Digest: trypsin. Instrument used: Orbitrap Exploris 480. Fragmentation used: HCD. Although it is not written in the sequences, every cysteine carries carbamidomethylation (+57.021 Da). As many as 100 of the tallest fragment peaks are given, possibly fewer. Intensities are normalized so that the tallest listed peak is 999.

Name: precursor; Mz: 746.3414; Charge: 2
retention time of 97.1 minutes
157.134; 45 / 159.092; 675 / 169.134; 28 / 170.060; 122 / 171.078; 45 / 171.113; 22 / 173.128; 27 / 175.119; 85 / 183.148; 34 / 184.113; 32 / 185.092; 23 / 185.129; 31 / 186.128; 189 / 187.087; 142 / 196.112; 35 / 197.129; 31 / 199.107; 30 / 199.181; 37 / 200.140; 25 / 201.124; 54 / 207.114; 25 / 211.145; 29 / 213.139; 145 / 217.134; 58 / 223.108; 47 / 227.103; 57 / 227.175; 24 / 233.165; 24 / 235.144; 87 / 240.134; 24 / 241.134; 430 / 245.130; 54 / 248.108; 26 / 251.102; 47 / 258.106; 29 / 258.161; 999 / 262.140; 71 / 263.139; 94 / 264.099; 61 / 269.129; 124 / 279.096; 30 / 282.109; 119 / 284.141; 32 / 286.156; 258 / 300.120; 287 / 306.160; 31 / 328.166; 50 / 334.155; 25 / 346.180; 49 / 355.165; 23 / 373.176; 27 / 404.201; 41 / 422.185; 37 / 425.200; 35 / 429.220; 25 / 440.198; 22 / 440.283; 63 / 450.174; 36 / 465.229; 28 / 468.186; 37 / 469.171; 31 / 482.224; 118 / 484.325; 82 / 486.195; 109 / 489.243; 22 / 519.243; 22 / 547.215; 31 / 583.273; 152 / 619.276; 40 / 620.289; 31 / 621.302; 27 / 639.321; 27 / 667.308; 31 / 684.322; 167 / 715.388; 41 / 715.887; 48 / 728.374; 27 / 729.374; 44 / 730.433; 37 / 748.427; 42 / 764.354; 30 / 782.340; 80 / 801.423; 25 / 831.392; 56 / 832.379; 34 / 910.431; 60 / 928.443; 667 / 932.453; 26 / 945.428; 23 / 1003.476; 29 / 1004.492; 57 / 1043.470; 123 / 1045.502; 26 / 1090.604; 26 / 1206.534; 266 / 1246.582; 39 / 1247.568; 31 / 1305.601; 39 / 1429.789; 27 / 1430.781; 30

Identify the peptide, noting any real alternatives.
1) WVYDPFTTGYDK (secure)

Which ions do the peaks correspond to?
- immonium W, 159.092
- internal PF-28, 217.134
- internal VY-28, 235.144
- internal PF, 245.130
- internal YD-28, 251.102
- a2, 258.161
- y2, 262.140
- internal VY, 263.139
- internal YD, 279.096
- b2, 286.156
- y6-17(2+), 334.155
- y3, 425.200
- y4, 482.224
- y5, 583.273
- internal PFTTGY, 667.308
- y6, 684.322
- y7, 831.392
- y8-18, 910.431
- y8, 928.443
- y9, 1043.470
- y10, 1206.534
- y11, 1305.601

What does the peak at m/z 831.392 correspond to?
The annotation at m/z 831.392 is y7, which stands for the last 7 residues (FTTGYDK), charge 1+.

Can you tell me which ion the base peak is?
m/z 258.161 is assigned as a2, that is, the first 2 residues (WV), charge 1+, minus CO.

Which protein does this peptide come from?
Sinuous (101743364, A0A8R2QY57), residues 73 to 84.

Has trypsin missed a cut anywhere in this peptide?
No site was missed.